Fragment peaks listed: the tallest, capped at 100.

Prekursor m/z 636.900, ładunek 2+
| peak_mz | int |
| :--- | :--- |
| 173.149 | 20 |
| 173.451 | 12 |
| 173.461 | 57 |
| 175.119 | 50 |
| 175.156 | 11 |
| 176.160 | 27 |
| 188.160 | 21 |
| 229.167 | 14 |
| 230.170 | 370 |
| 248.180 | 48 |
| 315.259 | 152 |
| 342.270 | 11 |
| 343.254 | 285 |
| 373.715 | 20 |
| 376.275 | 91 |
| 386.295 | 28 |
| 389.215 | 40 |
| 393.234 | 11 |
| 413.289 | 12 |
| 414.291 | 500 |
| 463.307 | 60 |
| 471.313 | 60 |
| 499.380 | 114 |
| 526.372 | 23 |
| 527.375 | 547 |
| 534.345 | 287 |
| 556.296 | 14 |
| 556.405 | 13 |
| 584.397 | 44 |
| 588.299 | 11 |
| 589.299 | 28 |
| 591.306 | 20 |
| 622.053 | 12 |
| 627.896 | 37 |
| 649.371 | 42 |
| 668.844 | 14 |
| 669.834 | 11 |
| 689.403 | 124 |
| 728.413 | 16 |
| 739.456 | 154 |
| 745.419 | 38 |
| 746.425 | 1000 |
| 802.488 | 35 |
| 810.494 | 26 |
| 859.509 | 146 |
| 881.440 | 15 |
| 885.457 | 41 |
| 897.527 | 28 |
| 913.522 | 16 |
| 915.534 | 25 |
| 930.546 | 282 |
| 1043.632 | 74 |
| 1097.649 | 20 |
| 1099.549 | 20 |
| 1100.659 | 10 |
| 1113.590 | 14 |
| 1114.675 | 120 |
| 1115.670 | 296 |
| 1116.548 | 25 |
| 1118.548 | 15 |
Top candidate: [+229.1629]-IAIPDASK[+229.1629]
Conf.: 0.99
PTMs: a TMT 6/10/11-plex tag on the N-terminus and a TMT 6/10/11-plex tag on K8 | Protein: Dynactin subunit 3 (DCTN3, O75935) | Position in protein: 76-83 | Organism: Homo sapiens | Neutral mass: 1271.785 Da | Order taken from the database: none
Peaks accounted for:
230.170: tag ion
315.259: a1
343.254: b1
373.715: y5^2+
376.275: y1
386.295: a2
414.291: b2
463.307: y2
499.380: a3
527.375: b3
534.345: y3
627.896: p-H2O^2+
649.371: y4
728.413: y5-H2O
739.456: b5
746.425: y5
810.494: b6
859.509: y6
897.527: b7
913.522: y7-NH3
930.546: y7

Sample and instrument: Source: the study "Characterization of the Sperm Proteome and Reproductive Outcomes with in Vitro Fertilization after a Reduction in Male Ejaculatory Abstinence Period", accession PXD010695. The sample analysed here came from Homo sapiens. Digestion protease: trypsin. Mass spectrometer: Orbitrap Fusion. Fragmentation method: HCD.